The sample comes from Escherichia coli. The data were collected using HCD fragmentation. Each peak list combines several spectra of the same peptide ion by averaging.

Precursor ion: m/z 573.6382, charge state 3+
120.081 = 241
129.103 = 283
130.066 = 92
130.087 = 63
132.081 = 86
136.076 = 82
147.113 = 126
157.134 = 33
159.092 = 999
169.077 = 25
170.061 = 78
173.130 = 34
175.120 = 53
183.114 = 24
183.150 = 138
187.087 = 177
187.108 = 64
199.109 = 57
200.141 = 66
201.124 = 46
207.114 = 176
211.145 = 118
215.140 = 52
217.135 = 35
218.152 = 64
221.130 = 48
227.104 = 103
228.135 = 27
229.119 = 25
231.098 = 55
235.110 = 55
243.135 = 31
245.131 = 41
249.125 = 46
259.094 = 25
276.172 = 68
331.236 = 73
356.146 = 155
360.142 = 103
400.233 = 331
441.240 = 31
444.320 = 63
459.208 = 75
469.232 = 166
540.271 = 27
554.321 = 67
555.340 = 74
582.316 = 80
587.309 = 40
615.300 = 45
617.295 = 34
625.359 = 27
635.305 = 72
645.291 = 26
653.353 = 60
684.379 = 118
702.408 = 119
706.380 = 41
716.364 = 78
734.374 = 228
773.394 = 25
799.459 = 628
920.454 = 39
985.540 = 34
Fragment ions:
mz,ion
120.081,immonium F
129.103,y1-H2O
130.087,y1-NH3
147.113,y1
159.092,immonium W
199.109,internal PE-CO
200.141,y2-H2O
201.124,y2-NH3
215.140,internal EL-CO
218.152,y2
227.104,internal PE
229.119,internal EV
231.098,internal TE
243.135,internal EL
259.094,internal EE
276.172,b2
331.236,y3
356.146,internal PEE
360.142,internal TEE
400.233,y7^2
444.320,y4
459.208,internal TEEV
469.232,internal PEEL
582.316,internal PEELL
617.295,b5-H2O
635.305,b5
653.353,internal PEELLA
702.408,y6
706.380,a6
716.364,b6-H2O
734.374,b6
799.459,y7
920.454,b7
985.540,y8
Call: FKTEEVWPEELLAK
ID confidence: 0.99
Elemental formula: C81H123N17O24; Bond coverage: 9 of 13; Order taken from the database: F1-K2, T3-E5